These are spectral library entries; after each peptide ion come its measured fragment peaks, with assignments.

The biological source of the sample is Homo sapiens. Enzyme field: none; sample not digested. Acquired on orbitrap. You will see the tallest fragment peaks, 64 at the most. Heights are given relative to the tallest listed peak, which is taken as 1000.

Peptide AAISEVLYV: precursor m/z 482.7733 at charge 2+
71.09 Th / 53 | 85.10 Th / 40 | 101.06 Th / 13 | 111.04 Th / 12 | 115.09 Th / 106 (a2)
118.09 Th / 481 (y1) | 125.81 Th / 12 | 129.06 Th / 47 | 136.08 Th / 1000 (immonium Y) | 143.08 Th / 62 (b2)
143.16 Th / 394 | 145.74 Th / 12 | 145.75 Th / 14 | 147.07 Th / 27 | 171.19 Th / 458
183.11 Th / 14 (IS-H2O internal) | 184.07 Th / 26 | 201.12 Th / 27 (IS internal) | 217.08 Th / 46 (SE internal) | 218.83 Th / 26
218.85 Th / 34 | 227.72 Th / 13 | 229.12 Th / 23 (EV internal) | 235.14 Th / 23 | 249.16 Th / 70 (LY-CO internal)
255.97 Th / 62 | 256.16 Th / 27 (b3) | 256.97 Th / 24 | 264.12 Th / 15 | 277.16 Th / 46 (LY internal)
281.15 Th / 274 (y2) | 312.16 Th / 19 | 316.15 Th / 131 (SEV internal) | 321.48 Th / 15 | 343.20 Th / 21 (b4)
355.23 Th / 19 | 369.18 Th / 17 | 411.23 Th / 21 | 429.24 Th / 55 (ISEV internal) | 440.21 Th / 37
454.23 Th / 93 (b5-H2O) | 455.24 Th / 20 | 458.23 Th / 93 | 472.24 Th / 46 | 500.27 Th / 27
543.31 Th / 24 (a6) | 545.34 Th / 19 | 553.30 Th / 61 (b6-H2O) | 571.31 Th / 120 (b6)
Chance of being right: 0.99

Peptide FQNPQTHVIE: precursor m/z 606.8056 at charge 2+
84.04 Th / 37 (immonium E-H2O) | 84.08 Th / 74 | 86.10 Th / 130 (immonium L/I) | 87.06 Th / 19 (immonium N) | 101.07 Th / 18 (immonium Q)
110.07 Th / 84 (immonium H) | 120.08 Th / 1000 (immonium F) | 129.10 Th / 73 | 136.06 Th / 16 | 136.08 Th / 18
145.32 Th / 11 | 148.06 Th / 72 (y1) | 165.10 Th / 395 | 226.08 Th / 22 | 237.14 Th / 25 (HV internal)
239.09 Th / 17 | 242.08 Th / 33 | 243.11 Th / 36 (QN internal) | 248.14 Th / 19 (a2) | 259.11 Th / 183 (b2-NH3)
261.15 Th / 47 (y2) | 276.13 Th / 403 (b2) | 327.17 Th / 16 (PQT internal) | 338.18 Th / 41 (THV internal) | 350.22 Th / 11 (HVI internal)
373.15 Th / 45 (b3-NH3) | 390.18 Th / 48 (b3) | 451.26 Th / 11 (THVI internal) | 464.23 Th / 42 (PQTH internal) | 497.27 Th / 80 (y4)
535.30 Th / 20 | 545.28 Th / 13 | 550.27 Th / 12 | 560.26 Th / 17 | 563.30 Th / 166 (PQTHV internal)
578.27 Th / 48 | 598.32 Th / 25 (y5) | 649.35 Th / 24 | 660.32 Th / 17 | 661.31 Th / 12
676.38 Th / 62 (PQTHVI internal) | 677.34 Th / 140 | 689.30 Th / 14 | 716.32 Th / 13 | 788.38 Th / 17
790.42 Th / 82 | 805.41 Th / 15 (y7-H2O) | 815.41 Th / 11 | 823.43 Th / 180 (y7) | 836.38 Th / 11
853.40 Th / 24 (b7) | 901.46 Th / 14 | 920.47 Th / 13 | 937.48 Th / 104 | 952.47 Th / 41 (b8)
1037.59 Th / 14 | 1076.51 Th / 17 | 1211.61 Th / 39
Chance of being right: 0.99

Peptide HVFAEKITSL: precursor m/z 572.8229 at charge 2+
84.04 Th / 158 (immonium E-H2O) | 84.08 Th / 159 (immonium K-NH3) | 86.10 Th / 711 (immonium L/I) | 100.04 Th / 42 | 102.06 Th / 194 (immonium E)
110.07 Th / 602 (immonium H) | 120.08 Th / 1000 (immonium F) | 121.06 Th / 128 | 129.07 Th / 83 | 129.10 Th / 364
132.10 Th / 47 (y1) | 136.08 Th / 605 | 138.07 Th / 52 | 140.07 Th / 148 | 145.82 Th / 43
158.08 Th / 40 | 165.06 Th / 99 | 166.09 Th / 40 | 169.06 Th / 36 | 169.10 Th / 47
182.08 Th / 147 | 183.11 Th / 114 | 187.11 Th / 105 | 189.09 Th / 126 (TS internal) | 197.13 Th / 95 (IT-H2O internal)
201.12 Th / 354 (y2-H2O) | 202.10 Th / 44 | 209.14 Th / 921 (a2) | 213.09 Th / 57 | 215.14 Th / 172 (IT internal)
218.86 Th / 63 | 219.11 Th / 57 (FA internal) | 219.13 Th / 128 (y2) | 221.13 Th / 92 | 229.12 Th / 84
231.10 Th / 42 | 237.13 Th / 646 (b2) | 239.11 Th / 245 | 240.13 Th / 57 (EK-H2O internal) | 258.15 Th / 44 (EK internal)
329.12 Th / 42 | 348.16 Th / 58 (FAE internal) | 366.19 Th / 76 (b3-H2O) | 369.18 Th / 160 | 405.20 Th / 75
413.09 Th / 40 | 456.65 Th / 49 | 459.17 Th / 70 | 476.26 Th / 45 | 487.67 Th / 42
488.17 Th / 75 | 530.12 Th / 33 | 561.35 Th / 53 (y5) | 584.28 Th / 65 (b5) | 589.34 Th / 291
597.18 Th / 78 | 601.30 Th / 42 | 670.40 Th / 37 | 690.39 Th / 57 | 712.37 Th / 40 (b6)
725.33 Th / 47 | 744.24 Th / 101 | 902.35 Th / 44 | 908.51 Th / 87 (y8)
Chance of being right: 0.95